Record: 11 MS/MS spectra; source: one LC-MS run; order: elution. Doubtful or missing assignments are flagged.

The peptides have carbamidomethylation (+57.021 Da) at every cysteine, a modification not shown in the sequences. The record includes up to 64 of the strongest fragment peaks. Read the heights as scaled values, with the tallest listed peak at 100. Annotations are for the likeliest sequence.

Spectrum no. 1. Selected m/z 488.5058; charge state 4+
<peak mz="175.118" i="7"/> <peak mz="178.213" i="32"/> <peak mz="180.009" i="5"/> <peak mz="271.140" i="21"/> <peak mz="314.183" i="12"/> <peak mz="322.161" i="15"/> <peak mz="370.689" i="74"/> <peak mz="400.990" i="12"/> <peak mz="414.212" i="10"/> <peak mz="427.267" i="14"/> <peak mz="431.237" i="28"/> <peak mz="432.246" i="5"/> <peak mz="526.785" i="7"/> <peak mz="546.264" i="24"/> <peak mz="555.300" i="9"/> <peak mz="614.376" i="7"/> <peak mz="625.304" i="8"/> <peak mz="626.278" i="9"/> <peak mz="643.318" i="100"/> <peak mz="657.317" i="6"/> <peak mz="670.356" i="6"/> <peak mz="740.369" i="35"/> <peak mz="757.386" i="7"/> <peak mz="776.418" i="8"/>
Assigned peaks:
  175.118 y1
  431.237 y3
  546.264 y4
  643.318 y5
  322.161 y5(2+)
  740.369 y6
  370.689 y6(2+)
  314.183 b2
  427.267 b3
  670.356 b5
  414.212 y3-NH3
  625.304 y5-H2O
Peptide call: AK[GG]IQDK[GG]EGIPPDQQR
Assignment confidence: 90%
Also possible: n/a
Theoretical neutral mass: 1949.9919 Da; Bond coverage: 8 of 14; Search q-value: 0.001

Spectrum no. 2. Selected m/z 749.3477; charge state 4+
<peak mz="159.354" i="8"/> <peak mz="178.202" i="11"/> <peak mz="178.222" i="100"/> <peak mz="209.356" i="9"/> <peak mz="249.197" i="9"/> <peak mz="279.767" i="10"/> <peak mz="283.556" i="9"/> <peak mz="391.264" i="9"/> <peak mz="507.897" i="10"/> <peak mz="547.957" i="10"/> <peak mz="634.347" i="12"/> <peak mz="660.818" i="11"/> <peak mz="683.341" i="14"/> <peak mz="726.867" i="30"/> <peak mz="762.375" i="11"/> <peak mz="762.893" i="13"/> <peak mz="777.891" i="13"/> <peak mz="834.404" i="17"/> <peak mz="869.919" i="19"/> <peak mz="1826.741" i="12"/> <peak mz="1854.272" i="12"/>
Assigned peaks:
  726.867 y12(2+)
  762.375 y13(2+)
  834.404 y15(2+)
  869.919 y16(2+)
  683.341 b5
Peptide call: K[GG]PEDVLDDDDAGSAPLK[GG]SSGQHQNDK
Assignment confidence: 30%
Also possible: K[GG]PEDVLDDDDAGSAPLKSSGQHQNDK[GG] (prob. 5%)
Positional isomers that this scan does not fully resolve.

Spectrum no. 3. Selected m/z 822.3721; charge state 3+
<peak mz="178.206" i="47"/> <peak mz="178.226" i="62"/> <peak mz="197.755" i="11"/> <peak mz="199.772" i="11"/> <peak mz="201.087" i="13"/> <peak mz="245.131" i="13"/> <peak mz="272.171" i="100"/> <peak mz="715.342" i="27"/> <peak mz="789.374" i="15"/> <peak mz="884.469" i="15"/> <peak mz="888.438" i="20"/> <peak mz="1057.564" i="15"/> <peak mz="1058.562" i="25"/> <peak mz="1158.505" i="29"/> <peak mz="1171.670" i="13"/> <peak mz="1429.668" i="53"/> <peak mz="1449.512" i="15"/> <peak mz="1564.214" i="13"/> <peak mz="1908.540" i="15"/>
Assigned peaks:
  272.171 y2
  789.374 y5
  888.438 y6
  1429.668 y11
  715.342 y11(2+)
  201.087 b2
Peptide call: AEITNACFEPANQMVK[GG]CDPR
Assignment confidence: 90%
Also possible: n/a
Theoretical neutral mass: 2464.0933 Da; Bond coverage: 5 of 19; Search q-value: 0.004

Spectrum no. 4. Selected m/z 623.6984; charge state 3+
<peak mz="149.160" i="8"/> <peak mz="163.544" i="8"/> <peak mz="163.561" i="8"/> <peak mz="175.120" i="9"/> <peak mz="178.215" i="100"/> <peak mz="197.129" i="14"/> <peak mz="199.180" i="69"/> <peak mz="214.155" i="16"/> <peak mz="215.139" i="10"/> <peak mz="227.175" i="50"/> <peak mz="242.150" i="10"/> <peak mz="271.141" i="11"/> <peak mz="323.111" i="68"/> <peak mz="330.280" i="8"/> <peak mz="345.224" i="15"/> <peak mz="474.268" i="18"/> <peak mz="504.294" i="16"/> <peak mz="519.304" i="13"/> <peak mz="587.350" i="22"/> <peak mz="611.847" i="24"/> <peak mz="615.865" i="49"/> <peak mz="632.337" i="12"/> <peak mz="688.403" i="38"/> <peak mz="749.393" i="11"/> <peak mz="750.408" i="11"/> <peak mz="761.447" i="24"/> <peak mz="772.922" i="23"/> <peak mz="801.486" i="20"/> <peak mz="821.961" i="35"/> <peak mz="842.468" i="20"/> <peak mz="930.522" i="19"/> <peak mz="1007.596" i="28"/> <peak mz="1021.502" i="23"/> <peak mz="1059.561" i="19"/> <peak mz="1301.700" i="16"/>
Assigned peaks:
  175.120 y1
  345.224 y3
  474.268 y4
  587.350 y5
  688.403 y6
  801.486 y7
  930.522 y8
  1059.561 y9
  1301.700 y10
  821.961 y12(2+)
  227.175 b2
  199.180 a2
Peptide call: ILVK[GG]K[GG]EELTLEGIR
Assignment confidence: 85%
Also possible: n/a
Theoretical neutral mass: 1868.0731 Da; Bond coverage: 10 of 13; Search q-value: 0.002; From protein: Eukaryotic initiation factor 4A-I (EIF4A1, P60842)

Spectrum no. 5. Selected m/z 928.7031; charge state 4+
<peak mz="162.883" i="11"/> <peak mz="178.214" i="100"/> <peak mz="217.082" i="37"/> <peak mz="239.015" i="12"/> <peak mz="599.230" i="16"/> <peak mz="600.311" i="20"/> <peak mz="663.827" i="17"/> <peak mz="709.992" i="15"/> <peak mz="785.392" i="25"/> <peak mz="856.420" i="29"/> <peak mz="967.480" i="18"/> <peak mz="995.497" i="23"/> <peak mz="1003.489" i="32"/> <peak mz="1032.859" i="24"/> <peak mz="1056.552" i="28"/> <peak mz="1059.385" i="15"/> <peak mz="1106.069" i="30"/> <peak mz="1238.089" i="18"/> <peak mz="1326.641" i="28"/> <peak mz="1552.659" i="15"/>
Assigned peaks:
  600.311 y5
  785.392 y7
  856.420 y8
  1003.489 y9
  217.082 b2
  599.230 b6-H2O
Peptide call: SEAEEAITSFN[Deamidated]GHK[GG]PPGSSEPITVKFAANPNQNK
Assignment confidence: 55%
Also possible: n/a

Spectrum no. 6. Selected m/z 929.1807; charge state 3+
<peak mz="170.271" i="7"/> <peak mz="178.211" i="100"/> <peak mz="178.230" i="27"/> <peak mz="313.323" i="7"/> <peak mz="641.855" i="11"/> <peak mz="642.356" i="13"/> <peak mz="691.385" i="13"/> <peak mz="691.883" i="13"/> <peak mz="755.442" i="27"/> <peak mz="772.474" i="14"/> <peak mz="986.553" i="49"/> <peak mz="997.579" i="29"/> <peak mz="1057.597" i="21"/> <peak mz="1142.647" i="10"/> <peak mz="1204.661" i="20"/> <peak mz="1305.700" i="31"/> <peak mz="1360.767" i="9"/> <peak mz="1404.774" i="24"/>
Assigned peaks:
  986.553 y9
  1057.597 y10
  1204.661 y11
  1305.700 y12
  1404.774 y13
  642.356 b6
  755.442 b7
  997.579 b8
  641.855 b11(2+)
  691.385 b12(2+)
  691.883 b12(2+) isotope
Peptide call: RVETGVLK[GG]PGMVVTFAPVNVTTEVK
Assignment confidence: 90%
Also possible: n/a
Theoretical neutral mass: 2784.5208 Da; Bond coverage: 9 of 24; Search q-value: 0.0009

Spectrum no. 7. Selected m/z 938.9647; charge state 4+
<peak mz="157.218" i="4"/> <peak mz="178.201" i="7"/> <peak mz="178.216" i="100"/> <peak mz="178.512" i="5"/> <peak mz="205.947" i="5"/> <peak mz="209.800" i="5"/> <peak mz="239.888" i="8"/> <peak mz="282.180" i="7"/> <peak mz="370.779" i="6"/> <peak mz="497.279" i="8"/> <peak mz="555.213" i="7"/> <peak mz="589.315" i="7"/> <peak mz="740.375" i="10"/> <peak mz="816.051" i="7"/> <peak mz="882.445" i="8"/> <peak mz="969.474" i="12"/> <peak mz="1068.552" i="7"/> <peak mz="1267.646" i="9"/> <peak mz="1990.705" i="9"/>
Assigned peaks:
  497.279 y4
  740.375 y6
  882.445 y8
  969.474 y9
  1068.552 y10
Peptide call: YGDLLYK[GG]SLVPVPNSSSSSSSSNSLVSAAENPPQR at M+1
Assignment confidence: 50%
Also possible: YGDLLYK[GG]SLVPVPNSSSSSSSSN[Deamidated]SLVSAAENPPQR (prob. 5%); YGDLLYK[GG]SLVPVPN[Deamidated]SSSSSSSSNSLVSAAENPPQR (prob. 5%)
The extra dalton could be deamidation or an isotope peak.

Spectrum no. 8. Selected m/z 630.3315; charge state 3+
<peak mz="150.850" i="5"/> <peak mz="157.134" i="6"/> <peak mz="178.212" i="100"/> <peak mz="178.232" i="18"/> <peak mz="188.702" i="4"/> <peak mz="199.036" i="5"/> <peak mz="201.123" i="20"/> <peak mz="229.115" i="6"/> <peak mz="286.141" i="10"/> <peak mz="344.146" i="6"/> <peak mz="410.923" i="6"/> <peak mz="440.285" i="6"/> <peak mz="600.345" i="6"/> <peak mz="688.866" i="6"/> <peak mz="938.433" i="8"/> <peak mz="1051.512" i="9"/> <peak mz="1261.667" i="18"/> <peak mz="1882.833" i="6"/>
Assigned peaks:
  938.433 y6
  1051.512 y7
  1261.667 y9
  229.115 b2
  344.146 b3
  201.123 a2
  286.141 int. DVA
Peptide call: DLDVALPIIENYK[GG]DR at M+1
Assignment confidence: 85%
Also possible: n/a
Theoretical neutral mass: 1886.9738 Da; Bond coverage: 5 of 14; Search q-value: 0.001; From protein: Deoxyribonuclease TATDN3 (TATDN3, Q17R31)

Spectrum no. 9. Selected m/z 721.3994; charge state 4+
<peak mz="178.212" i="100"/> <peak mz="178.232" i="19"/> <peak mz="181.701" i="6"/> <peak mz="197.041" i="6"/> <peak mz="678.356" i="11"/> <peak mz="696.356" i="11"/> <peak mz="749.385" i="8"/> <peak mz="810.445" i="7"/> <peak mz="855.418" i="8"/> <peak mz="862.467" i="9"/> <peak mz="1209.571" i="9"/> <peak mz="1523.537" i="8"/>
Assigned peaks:
  678.356 y6
  749.385 y7
  862.467 y8
  810.445 y20(3+)
  696.356 b6
Peptide call: DLKPQNLLIDDK[GG]GTIK[GG]LADFGLAR
Assignment confidence: 15%
Also possible: DLK[GG]PQNLLIDDK[GG]GTIKLADFGLAR (prob. 10%); DLK[GG]PQNLLIDDKGTIK[GG]LADFGLAR (prob. 10%)
Positional isomers that this scan does not fully resolve.

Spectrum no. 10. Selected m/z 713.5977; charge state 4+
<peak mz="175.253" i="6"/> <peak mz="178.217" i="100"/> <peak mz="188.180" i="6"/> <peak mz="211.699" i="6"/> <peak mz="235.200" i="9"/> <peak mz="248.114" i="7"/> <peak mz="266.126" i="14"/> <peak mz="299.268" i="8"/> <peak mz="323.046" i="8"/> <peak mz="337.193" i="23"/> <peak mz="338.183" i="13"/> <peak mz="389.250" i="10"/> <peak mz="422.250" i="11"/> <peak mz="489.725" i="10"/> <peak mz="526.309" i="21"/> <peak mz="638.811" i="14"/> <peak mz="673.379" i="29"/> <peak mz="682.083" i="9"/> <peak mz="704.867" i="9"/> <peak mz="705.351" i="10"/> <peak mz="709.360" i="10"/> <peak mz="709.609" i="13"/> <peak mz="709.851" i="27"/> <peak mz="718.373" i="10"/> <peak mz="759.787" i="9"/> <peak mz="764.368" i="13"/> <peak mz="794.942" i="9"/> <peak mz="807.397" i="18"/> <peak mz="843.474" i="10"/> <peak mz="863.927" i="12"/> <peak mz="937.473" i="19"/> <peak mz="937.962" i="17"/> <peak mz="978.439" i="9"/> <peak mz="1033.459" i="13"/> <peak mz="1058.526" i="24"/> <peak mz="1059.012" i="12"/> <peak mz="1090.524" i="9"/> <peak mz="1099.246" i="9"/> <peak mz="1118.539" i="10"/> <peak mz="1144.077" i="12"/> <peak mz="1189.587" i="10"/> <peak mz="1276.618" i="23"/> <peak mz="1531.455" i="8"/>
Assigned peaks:
  389.250 y3
  526.309 y4
  673.379 y5
  337.193 y5(2+)
  843.474 y7
  422.250 y7(2+)
  1118.539 y9
  1189.587 y10
  1276.618 y11
  638.811 y11(2+)
  807.397 y14(2+)
  863.927 y15(2+)
  937.473 y16(2+)
  1058.526 y19(2+)
  266.126 b3
  978.439 b11
  489.725 b11(2+)
  1033.459 b21(2+)
  248.114 b3-H2O
  338.183 int. LSH
Peptide call: GAHN[Deamidated]GQGLGNAFLSHISACDGIFHLTR
Assignment confidence: 65%
Also possible: GAHNGQGLGN[Deamidated]AFLSHISACDGIFHLTR (prob. 25%); GAHNGQ[Deamidated]GLGNAFLSHISACDGIFHLTR (prob. 5%)
Positional isomers that this scan does not fully resolve.
From protein: Obg-like ATPase 1 (OLA1, Q9NTK5)

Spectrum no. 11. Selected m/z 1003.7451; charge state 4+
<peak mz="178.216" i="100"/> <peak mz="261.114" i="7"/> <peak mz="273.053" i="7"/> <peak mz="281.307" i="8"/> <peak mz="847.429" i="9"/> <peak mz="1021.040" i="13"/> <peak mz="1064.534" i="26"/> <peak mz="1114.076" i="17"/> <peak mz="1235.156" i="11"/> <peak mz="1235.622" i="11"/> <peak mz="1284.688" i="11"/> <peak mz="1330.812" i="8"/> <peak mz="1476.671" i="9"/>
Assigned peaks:
  1021.040 y16(2+)
  1064.534 y17(2+)
  1114.076 y18(2+)
  1235.156 y19(2+)
  1284.688 y20(2+)
Peptide call: VLDAESMHDCVSVVK[GG]VSIVNHLEFLRDEELEER at M+1
Assignment confidence: 60%
Also possible: n/a

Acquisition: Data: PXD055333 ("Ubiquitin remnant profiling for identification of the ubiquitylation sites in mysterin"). Sample from Homo sapiens. HEK293T lysates trypsin-digested; K-ε-GG ubiquitin remnant peptides enriched (PTMScan kit); EASY-nLC 1200 C18 120-min gradient; Orbitrap Fusion Lumos DDA, HCD 30%. Experimental condition: strain: HEK293T; material: cells; genotype: mysterin RZ finger mutant (H4509A) overexpression; extract: K-ε-GG ubiquitin remnant peptide enrichment. Cleaved with trypsin. MS/MS on Orbitrap Fusion Lumos, fragmentation by HCD.